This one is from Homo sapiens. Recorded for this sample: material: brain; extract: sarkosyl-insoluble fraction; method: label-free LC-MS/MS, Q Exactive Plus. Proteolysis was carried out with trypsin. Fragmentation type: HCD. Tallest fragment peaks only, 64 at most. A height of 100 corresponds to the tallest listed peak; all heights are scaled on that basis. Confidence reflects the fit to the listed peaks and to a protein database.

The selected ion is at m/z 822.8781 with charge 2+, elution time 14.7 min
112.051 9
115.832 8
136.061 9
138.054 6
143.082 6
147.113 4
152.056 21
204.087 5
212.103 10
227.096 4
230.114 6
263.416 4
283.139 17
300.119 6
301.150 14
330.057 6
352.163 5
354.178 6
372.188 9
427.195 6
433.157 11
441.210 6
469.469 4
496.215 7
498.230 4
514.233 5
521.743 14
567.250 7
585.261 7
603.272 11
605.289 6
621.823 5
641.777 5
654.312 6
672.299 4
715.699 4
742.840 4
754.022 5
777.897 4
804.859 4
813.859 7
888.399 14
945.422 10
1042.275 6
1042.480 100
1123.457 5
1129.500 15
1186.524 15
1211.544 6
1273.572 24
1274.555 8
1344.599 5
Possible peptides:
* AASAASGSPGPGEGSAGGEK (confident)
PTMs: none; Elemental formula: C65H105N21O29; Calculated mass: 1643.7387 Da; Error: +1.8 ppm; Share of listed intensity explained: 63%; Bond coverage: 11 of 19; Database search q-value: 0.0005; Measured neutral mass: 1643.742 Da; Order not shown by the fragments: P11-E13, G14-E19
Interpreted peaks: 147.113 is y_1 +K, 605.289 is y_7, 888.399 is y_10 +PGE, 945.422 is y_11 +G, 1042.480 is y_12 +P, 521.743 is y_12++, 1129.500 is y_13 +S, 1186.524 is y_14 +G, 1273.572 is y_15 +S, 1344.599 is y_16 +A, 143.082 is b_2 +AA, 230.114 is b_3 +S, 301.150 is b_4 +A, 372.188 is b_5 +A, 603.272 is b_8 +SGS, 742.840 is y_18-H2O++, 212.103 is b_3-H2O, 283.139 is b_4-H2O, 354.178 is b_5-H2O, 441.210 is b_6-H2O, 498.230 is b_7-H2O, 585.261 is b_8-H2O, 813.859 is precursor-H2O++